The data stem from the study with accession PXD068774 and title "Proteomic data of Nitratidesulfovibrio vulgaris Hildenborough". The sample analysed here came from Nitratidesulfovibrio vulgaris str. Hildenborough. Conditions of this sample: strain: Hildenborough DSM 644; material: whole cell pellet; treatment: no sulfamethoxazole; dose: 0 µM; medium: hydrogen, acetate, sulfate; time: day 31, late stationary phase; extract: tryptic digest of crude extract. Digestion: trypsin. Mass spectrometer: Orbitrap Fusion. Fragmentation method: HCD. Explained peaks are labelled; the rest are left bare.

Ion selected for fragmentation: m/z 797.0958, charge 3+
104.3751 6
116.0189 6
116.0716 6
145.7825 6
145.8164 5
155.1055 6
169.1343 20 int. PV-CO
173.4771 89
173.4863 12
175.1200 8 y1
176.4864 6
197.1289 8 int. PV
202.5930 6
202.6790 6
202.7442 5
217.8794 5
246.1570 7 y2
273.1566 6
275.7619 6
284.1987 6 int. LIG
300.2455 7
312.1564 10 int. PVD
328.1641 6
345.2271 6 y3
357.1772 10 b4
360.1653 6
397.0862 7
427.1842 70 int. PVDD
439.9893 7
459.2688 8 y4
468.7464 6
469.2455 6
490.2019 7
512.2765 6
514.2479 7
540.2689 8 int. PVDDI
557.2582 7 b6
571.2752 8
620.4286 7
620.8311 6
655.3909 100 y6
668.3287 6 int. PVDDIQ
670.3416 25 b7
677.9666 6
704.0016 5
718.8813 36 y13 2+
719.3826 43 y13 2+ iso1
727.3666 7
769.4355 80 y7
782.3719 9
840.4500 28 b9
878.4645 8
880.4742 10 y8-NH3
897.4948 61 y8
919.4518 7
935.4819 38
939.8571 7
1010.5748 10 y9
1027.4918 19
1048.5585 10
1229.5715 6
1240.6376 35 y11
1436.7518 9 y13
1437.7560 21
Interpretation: GAVEEALIGIPVDDIQNPVNVAR - firm
PTMs: none; Formula: C104H173N29O35; Theoretical neutral mass: 2388.2649 Da; Precursor error: +0.3 ppm; Matched intensity: 60%; Bonds covered: 14 of 22; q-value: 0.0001; Protein: Periplasmic [NiFe] hydrogenase large subunit (hysA, Q72AS3); Position in protein: 459-481; Neutral mass: 2388.266 Da